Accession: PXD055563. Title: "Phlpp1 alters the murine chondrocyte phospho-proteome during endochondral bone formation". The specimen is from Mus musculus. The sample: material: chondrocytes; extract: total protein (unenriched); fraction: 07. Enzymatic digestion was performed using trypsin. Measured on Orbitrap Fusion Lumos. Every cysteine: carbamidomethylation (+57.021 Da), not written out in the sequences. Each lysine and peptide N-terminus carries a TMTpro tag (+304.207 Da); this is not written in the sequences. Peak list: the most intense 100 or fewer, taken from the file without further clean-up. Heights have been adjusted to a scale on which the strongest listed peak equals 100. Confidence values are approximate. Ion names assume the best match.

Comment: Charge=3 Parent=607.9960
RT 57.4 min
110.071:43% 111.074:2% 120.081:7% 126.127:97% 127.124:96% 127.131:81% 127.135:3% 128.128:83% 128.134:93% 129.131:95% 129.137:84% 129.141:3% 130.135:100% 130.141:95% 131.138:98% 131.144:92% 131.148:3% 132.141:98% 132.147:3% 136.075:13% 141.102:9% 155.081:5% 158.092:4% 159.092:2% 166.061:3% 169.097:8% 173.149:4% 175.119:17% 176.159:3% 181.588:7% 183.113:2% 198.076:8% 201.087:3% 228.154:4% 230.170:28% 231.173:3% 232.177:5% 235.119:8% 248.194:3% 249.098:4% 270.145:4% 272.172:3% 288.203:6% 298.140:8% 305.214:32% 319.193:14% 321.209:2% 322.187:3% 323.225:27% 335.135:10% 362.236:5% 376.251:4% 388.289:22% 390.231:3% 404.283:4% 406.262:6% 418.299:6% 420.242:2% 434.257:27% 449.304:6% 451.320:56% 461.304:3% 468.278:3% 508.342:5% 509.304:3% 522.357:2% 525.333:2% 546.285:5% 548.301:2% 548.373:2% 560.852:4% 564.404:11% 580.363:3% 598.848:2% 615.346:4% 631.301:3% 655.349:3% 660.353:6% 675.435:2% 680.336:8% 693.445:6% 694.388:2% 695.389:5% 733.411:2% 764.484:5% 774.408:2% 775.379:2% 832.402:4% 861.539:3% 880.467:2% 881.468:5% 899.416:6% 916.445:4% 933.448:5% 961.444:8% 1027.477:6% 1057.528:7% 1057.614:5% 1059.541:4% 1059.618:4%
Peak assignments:
451.320  y1 +K
564.404  y2 +I
693.445  y3 +E
764.484  y4 +A
861.539  y5 +P
434.257  b1 +E
660.353  b3 +PE
775.379  b4 +N[+0.9840]
832.402  b5 +G
961.444  b6 +E
675.435  y3-H2O
406.262  a1
933.448  a6
298.140  internal EPA
305.214  intact tag
126.127  tag reporter
127.124  tag reporter
127.131  tag reporter
127.135  tag reporter
128.128  tag reporter
128.134  tag reporter
129.131  tag reporter
129.137  tag reporter
129.141  tag reporter
130.135  tag reporter
130.141  tag reporter
131.138  tag reporter
131.144  tag reporter
131.148  tag reporter
132.141  tag reporter
132.147  tag reporter
ID: EPEN[+0.9840]GEPAEIK (very high)
PTMs: deamidation on N4 | Precursor error: +0.5 ppm | Share of listed intensity explained: 75% | Cleavages seen: 9 of 10 | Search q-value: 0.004 | Protein match: Spartin (Spart, Q8R1X6) | Protein positions: 4-14 | Protein's organism: Mus musculus | Neutral mass: 1820.966 Da | Stretches of unproven order: P2-E3